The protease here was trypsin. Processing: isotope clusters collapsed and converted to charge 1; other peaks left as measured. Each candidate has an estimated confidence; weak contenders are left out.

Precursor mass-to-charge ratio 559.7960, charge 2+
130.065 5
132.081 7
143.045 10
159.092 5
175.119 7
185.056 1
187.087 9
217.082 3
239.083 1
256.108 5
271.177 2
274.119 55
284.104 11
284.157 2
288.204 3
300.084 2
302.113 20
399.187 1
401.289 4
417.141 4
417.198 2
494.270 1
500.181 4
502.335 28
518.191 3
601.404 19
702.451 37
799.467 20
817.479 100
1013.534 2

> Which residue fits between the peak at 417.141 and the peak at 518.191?
Gap of 101.050 observed, consistent with residue mass 101.048 for threonine (T).

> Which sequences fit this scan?
#1 DWDTVTILR, 99%

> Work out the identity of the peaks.
imm W (159.092); y1 (175.119); internal DT (217.082); y2-NH3 (271.177); a2 (274.119); b2-H2O (284.104); y2 (288.204); b2 (302.113); y3 (401.289); b3 (417.141); internal DTVT (417.198); b4-H2O (500.181); y4 (502.335); b4 (518.191); y5 (601.404); y6 (702.451); y7-H2O (799.467); y7 (817.479)

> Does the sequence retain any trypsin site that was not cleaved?
No missed sites.